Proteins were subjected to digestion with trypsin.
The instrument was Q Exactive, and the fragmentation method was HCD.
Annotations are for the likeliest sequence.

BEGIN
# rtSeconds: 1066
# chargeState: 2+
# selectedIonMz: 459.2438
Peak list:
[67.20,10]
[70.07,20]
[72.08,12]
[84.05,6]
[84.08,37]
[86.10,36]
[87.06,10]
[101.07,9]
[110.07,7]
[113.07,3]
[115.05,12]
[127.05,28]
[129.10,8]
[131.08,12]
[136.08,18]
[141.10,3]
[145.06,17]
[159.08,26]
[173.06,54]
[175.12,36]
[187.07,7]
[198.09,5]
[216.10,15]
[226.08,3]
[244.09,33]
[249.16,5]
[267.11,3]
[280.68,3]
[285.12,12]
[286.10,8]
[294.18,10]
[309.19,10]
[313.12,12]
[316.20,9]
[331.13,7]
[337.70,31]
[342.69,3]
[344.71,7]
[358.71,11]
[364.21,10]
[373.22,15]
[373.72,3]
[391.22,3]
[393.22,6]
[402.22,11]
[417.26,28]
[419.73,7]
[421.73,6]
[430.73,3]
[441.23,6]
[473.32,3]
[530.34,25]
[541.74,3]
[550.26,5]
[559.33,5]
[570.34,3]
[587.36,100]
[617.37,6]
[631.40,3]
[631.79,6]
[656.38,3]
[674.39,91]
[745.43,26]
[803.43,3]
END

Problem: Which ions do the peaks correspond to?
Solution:
mz,ion
587.36,y4+
674.39,y5+
173.06,b2+
175.12,y1+
86.10,imm. L/I
244.09,b3+
337.70,y5++
417.26,y2+
159.08,int(AS)
745.43,y6+
530.34,y3+
145.06,a2+
216.10,a3+
373.22,y6++
313.12,b4-H2O+
131.08,int(AS-CO)
364.21,y6-H2O++
294.18,y4++
187.07,int(DA)
331.13,b4+
421.73,y7-H2O++
656.38,y5-H2O+
570.34,y4-NH3+
430.73,y7++
226.08,b3-H2O+

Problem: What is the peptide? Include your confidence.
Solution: GDASGLK(gg)R
Confidence: almost certain, 99%
Other possibilities: none in contention

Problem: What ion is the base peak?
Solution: Identity of m/z 587.36: y4+ - the last 4 residues (GLKR), charge 1+.

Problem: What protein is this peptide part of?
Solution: Mitochondrial import receptor subunit TOM70 (Tomm70, Q9CZW5), residues 75 to 82; it is shared, with other genes numbering 1.

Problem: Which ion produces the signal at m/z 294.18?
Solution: The peak at m/z 294.18 is the ion y4++, which here means the last 4 residues (GLKR), charge 2+.

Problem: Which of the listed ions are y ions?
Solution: y1, y2, y3, y4, y5, y6 and y7.